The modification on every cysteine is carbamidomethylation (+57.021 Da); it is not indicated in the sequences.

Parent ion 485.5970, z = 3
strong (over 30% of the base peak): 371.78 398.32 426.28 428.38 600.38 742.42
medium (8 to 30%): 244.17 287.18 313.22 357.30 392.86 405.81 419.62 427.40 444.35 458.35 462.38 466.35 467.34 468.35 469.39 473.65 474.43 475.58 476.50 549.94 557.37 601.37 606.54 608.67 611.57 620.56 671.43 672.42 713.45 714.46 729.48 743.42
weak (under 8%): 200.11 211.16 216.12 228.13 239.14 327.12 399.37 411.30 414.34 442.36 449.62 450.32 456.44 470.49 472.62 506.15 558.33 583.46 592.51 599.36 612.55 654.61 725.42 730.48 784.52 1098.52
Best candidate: SQLDLNALNELPK, probability 99%
PTMs: none | Chemical formula: C63H107N17O22 | Error: -5.8 ppm | Cleavages seen: 8 of 12 | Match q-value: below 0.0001
Explained peaks: b(2)+ = 216.12 | y(2)+ = 244.17 | y(3)+ = 357.30 | b(7)++ = 371.78 | y(7)++ = 392.86 | b(4)-H2O+ = 426.28 | b(4)-H2O+ isotope = 427.40 | b(8)++ = 428.38 | b(4)+ = 444.35 | y(4)-H2O+ = 468.35 | y(4)-H2O+ isotope = 469.39 | b(9)-H2O++ = 476.50 | b(10)++ = 549.94 | b(5)+ = 557.37 | b(5)+ isotope = 558.33 | y(5)+ = 600.38 | y(5)+ isotope = 601.37 | b(11)++ = 606.54 | y(11)-H2O++ = 611.57 | y(11)++ = 620.56 | b(6)+ = 671.43 | b(6)+ isotope = 672.42 | y(6)+ = 713.45 | y(6)+ isotope = 714.46 | b(7)-NH3+ = 725.42 | b(7)+ = 742.42 | b(7)+ isotope = 743.42 | y(7)+ = 784.52 | b(10)+ = 1098.52

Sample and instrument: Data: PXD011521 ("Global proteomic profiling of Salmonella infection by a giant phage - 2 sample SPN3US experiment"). Enzymatic digestion was performed using trypsin. Measurements were performed with LTQ Orbitrap Velos as the instrument. Expect fragment mass errors of up to 0.5 m/z.